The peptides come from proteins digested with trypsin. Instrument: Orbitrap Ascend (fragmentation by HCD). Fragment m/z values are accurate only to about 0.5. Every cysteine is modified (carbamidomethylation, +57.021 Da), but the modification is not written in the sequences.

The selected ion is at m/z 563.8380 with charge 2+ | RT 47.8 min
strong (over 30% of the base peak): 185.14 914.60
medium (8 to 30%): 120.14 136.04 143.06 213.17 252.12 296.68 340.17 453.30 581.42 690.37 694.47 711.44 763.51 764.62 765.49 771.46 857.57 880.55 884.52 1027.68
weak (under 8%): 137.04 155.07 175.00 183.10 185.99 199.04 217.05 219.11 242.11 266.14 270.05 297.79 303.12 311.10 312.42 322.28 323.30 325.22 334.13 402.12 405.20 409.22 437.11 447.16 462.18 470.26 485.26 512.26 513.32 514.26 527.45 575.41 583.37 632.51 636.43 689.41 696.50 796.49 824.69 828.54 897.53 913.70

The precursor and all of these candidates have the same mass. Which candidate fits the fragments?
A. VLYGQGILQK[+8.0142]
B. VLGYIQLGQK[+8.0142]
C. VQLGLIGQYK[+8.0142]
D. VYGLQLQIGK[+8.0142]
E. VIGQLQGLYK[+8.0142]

B fits best. Counting the matched b and y ions gives 6 for A, 11 for B, 3 for C, 6 for D and 8 for E.

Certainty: confident
Assigned peaks: y1 155.07; y3 340.17; y4 453.30; y5 581.42; y6 694.47; y7 857.57; y8 914.60; y9 1027.68; b2 213.17; y2-17 266.14; y3-18 322.28; y8-17 897.53; b3-18 252.12; a2 185.14; a4 405.20; imm. Y 136.04